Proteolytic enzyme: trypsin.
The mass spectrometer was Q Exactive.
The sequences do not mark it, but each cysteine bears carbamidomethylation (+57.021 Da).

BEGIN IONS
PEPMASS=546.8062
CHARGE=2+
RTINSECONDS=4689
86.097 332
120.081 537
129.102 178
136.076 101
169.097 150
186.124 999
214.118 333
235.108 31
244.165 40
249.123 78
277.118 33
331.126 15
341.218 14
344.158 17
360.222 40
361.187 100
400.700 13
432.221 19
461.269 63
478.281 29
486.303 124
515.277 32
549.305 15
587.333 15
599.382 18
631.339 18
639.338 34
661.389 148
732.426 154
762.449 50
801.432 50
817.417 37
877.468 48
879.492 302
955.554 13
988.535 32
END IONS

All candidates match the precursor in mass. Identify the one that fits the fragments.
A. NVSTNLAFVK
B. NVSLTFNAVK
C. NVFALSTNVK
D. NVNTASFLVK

Answer: C
Matched b and y ions per candidate: 2 for A, 3 for B, 8 for C and 2 for D.

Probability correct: 99%
What each peak is:
ion	m/z
imm. L/I	86.097
imm. F	120.081
y1-H2O+	129.102
a2+	186.124
b2+	214.118
b3-NH3+	344.158
y3+	360.222
b3+	361.187
b4+	432.221
y4+	461.269
y6+	661.389
y7+	732.426
y8+	879.492